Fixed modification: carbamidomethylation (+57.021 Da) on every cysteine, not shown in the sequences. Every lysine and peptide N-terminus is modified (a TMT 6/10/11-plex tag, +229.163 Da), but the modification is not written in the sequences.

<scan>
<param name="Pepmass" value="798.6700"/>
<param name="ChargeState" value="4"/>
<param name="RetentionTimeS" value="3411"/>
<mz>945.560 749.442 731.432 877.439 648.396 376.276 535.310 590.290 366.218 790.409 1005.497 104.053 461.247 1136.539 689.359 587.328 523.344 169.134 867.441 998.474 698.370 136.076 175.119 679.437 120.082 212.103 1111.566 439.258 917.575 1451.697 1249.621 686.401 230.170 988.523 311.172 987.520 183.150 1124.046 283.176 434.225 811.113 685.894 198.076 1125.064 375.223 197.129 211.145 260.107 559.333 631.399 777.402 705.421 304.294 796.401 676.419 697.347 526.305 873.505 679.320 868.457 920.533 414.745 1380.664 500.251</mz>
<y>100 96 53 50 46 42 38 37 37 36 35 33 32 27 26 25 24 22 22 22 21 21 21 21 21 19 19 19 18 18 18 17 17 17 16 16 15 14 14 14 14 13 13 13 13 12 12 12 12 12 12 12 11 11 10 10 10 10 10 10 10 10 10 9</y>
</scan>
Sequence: ASFITPVPGGVGPMTVAMLMQSTVESAQR, near certain
Molecular formula: C136[13C]4H232N35[15N]O42S3; Mass error: +3.7 ppm; Bonds covered: 15 of 28; Observed mass: 3190.651 Da; Order not fixed by the main ion series: A1-F3, P6-V7, P8-V16, S26-Q28
Annotation: y1+ (175.119) | y4+ (461.247) | y5+ (590.290) | y6+ (689.359) | y7+ (790.409) | y8+ (877.439) | y9+ (1005.497) | y10+ (1136.539) | y11+ (1249.621) | y12+ (1380.664) | y13+ (1451.697) | y22++ (1124.046) | b3+ (535.310) | b4+ (648.396) | b5+ (749.442) | b7+ (945.560) | b5-H2O+ (731.432) | int. PV-CO (169.134) | int. PV (197.129) | int. PGG (212.103) | int. MQ (260.107) | int. VPGG (311.172) | int. PMTVA (500.251) | immonium M (104.053) | immonium F (120.082) | tag ion (230.170)

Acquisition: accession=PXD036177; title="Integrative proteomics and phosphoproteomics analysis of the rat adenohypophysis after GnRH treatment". Species sampled: Rattus norvegicus. Conditions of this sample: material: adenohypophysis; multiplexed conditions: negative control and GnRH (gonadorelin) treated. The peptides result from digestion with trypsin. The peptide ions were fragmented by HCD; the mass spectrometer was Q Exactive HF.